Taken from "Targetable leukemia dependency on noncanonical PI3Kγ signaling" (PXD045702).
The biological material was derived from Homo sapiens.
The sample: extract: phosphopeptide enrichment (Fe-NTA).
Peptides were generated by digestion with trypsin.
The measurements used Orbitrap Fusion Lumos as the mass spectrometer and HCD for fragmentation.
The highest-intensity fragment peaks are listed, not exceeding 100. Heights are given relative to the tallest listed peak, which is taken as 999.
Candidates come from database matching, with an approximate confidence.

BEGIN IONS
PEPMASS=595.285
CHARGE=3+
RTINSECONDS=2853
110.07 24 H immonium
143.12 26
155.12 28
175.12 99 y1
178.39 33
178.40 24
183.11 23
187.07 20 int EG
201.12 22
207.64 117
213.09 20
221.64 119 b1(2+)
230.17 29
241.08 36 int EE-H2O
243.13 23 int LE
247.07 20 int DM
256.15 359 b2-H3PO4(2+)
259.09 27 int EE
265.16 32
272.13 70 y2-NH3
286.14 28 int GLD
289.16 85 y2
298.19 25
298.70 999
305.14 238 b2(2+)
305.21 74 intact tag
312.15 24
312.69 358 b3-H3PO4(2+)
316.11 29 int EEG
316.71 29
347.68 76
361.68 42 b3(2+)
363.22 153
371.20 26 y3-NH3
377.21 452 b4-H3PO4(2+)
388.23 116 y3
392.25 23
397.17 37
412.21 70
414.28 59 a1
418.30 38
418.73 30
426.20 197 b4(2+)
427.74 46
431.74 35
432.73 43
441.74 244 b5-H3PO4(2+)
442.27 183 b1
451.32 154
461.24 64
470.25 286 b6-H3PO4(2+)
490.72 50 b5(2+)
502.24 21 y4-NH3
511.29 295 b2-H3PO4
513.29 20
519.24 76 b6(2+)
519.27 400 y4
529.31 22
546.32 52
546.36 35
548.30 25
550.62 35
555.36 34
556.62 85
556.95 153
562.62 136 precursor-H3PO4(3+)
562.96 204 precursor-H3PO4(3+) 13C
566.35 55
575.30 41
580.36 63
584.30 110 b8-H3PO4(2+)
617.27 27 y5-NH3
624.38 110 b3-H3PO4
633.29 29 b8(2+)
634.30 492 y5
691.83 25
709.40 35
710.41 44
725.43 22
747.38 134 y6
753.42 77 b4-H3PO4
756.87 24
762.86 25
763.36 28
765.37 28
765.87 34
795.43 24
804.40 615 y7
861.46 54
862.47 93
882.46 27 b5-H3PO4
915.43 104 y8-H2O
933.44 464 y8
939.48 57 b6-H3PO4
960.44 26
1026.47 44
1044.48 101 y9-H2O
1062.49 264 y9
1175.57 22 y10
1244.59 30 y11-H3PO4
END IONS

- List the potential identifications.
  1. [TMTpro]-HS[Phospho]LEEGLDMVNR, probability 99%

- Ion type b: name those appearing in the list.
  b1, b2, b3, b4, b5, b6 and b8.